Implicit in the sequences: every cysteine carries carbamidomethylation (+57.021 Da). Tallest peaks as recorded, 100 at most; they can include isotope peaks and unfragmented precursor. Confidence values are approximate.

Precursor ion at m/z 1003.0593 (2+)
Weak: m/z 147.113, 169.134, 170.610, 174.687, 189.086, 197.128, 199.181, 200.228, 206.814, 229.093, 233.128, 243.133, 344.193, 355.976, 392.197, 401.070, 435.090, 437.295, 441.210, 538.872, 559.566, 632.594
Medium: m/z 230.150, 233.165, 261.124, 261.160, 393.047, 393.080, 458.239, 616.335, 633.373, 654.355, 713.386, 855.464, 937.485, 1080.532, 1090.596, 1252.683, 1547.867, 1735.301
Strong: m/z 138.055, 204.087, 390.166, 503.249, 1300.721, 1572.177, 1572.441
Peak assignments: 1252.68: y11; 1547.87: y14; 230.15: b2; 344.19: b3; 458.24: b4; 654.36: b6; 1090.60: b10; 1300.72: b12; 441.21: b4-NH3; 390.17: int PYE; 503.25: int LPYE; 616.34: int PYELI; 633.37: int PVVTVH; 713.39: int PLPYEL
Peptide call: TKNNPVVTVHPLPYELIA
How sure: probable
Alternatives: none found
PTMs: none | Molecular formula: C93H149N23O26 | Calculated monoisotopic mass: 2004.1044 Da | Precursor error: -0.2 ppm | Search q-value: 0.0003 | Source protein: Large ribosomal subunit protein eL21 (G4VEA9) | Precursor neutral mass: 2004.104 Da | Stretches of unproven order: T1-K2, P5-V6, T8-H10, P11-L12, P13-A18

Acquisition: Sample species: Schistosoma mansoni. Sample conditions: material: esophageal fragment; time: adult, 45 days after mouse infection. Protease for the digest: trypsin.